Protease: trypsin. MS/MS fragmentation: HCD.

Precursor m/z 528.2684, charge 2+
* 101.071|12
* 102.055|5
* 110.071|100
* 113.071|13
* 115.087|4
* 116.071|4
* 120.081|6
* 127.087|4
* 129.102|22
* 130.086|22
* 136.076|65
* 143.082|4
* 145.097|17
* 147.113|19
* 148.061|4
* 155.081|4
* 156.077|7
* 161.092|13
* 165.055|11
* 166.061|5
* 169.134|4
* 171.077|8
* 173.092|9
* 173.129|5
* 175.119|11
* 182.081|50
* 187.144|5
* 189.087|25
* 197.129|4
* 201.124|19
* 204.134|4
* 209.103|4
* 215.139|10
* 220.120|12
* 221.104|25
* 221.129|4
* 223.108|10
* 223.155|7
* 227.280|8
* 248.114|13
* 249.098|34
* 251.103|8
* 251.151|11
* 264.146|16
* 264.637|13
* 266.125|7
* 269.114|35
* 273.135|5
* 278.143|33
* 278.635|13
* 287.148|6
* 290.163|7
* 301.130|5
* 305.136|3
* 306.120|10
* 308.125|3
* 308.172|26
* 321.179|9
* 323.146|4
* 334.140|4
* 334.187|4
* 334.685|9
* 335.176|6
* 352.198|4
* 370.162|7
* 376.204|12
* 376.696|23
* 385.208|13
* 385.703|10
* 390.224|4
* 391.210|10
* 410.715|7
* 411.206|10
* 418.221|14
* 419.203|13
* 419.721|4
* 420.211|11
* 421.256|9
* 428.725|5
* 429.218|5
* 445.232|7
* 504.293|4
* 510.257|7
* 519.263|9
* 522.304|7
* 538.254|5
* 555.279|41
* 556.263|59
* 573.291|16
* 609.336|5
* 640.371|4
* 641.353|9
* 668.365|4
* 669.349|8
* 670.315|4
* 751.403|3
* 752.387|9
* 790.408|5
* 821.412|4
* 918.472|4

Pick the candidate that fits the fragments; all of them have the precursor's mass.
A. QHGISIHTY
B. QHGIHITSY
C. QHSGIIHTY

B = QHGIHITSY.

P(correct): 99%
Assigned peaks: 101.07 [a1]; 110.07 [imm(H)]; 136.08 [imm(Y)]; 161.09 [TS-CO internal]; 171.08 [TS-H2O internal]; 182.08 [y1]; 187.14 [IT-CO internal]; 189.09 [TS internal]; 197.13 [IT-H2O internal]; 215.14 [IT internal]; 223.16 [IH-CO internal]; 248.11 [b2-H2O]; 249.10 [b2-NH3]; 251.10 [y2-H2O]; 251.15 [IH internal]; 266.13 [b2]; 269.11 [y2]; 278.14 [b5-H2O++]; 278.64 [b5-NH3++]; 287.15 [b5++]; 305.14 [b3-H2O]; 306.12 [b3-NH3]; 308.17 [HGI internal]; 323.15 [b3]; 334.19 [HIT-H2O internal]; 334.69 [b6-H2O++]; 335.18 [b6-NH3++]; 352.20 [HIT internal]; 370.16 [y3]; 385.21 [b7-H2O++]; 385.70 [b7-NH3++]; 418.22 [b4-H2O]; 419.20 [b4-NH3]; 421.26 [GIHI internal]; 428.73 [b8-H2O++]; 429.22 [b8-NH3++]; 445.23 [HGIH internal]; 519.26 [parent-H2O++]; 555.28 [b5-H2O]; 556.26 [b5-NH3]; 573.29 [b5]; 668.37 [b6-H2O]; 669.35 [b6-NH3]; 790.41 [y7]